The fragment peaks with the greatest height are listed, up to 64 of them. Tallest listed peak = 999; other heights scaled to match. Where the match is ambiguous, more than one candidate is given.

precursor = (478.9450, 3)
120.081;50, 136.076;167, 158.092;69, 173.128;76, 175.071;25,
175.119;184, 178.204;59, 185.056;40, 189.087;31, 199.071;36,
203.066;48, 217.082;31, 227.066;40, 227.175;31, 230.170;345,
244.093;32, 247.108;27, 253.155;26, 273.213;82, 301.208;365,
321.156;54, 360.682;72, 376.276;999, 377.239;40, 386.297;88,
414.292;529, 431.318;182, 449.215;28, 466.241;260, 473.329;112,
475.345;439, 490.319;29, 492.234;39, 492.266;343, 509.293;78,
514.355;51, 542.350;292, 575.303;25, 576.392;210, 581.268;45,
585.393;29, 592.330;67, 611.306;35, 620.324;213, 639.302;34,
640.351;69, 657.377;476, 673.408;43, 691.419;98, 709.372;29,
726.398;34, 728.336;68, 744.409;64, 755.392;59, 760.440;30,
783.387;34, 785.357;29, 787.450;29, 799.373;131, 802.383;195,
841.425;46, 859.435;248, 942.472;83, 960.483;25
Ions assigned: 376.276 y1 | 475.345 y2 | 576.392 y3 | 691.419 y4 | 301.208 b1 | 414.292 b2 | 542.350 b3 | 657.377 b4 | 744.409 b5 | 859.435 b6 | 960.483 b7 | 673.408 y4-H2O | 760.440 y5-H2O | 640.351 b4-NH3 | 726.398 b5-H2O | 841.425 b6-H2O | 942.472 b7-H2O | 273.213 a1 | 386.297 a2 | 514.355 a3 | 175.071 internal-DS-CO | 185.056 internal-DS-H2O | 189.087 internal-DT-CO | 199.071 internal-DT-H2O | 203.066 internal-DS | 217.082 internal-DT | 244.093 internal-QD | 230.170 whole tag
Leading candidate: (+229.16)-ALQDSDTVK(+229.16), 99%
Modifications: a TMT 6/10/11-plex tag on the N-terminus and a TMT 6/10/11-plex tag on K9
Calculated monoisotopic mass: 1433.8132 Da
Precursor error: +0.0 ppm
Intensity explained: 62%
Bonds covered: 8 of 8
Protein match: Torsin-1A-interacting protein 2 (Tor1aip2, Q8BYU6)
Protein's organism: Mus musculus
Observed mass: 1433.813 Da
Stretches of unproven order: none

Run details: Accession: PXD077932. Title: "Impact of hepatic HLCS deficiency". Organism: Mus musculus. Experimental condition: run type: fraction series; material: liver; genotype: Hlcs floxed; time: 24 h fasted; tmt mix: eGFP-injected control and iCre-injected Hlcs liver knockout; fraction: 15. The protease used was trypsin. Peptides were fragmented with HCD and the spectra were recorded on Orbitrap Fusion Lumos.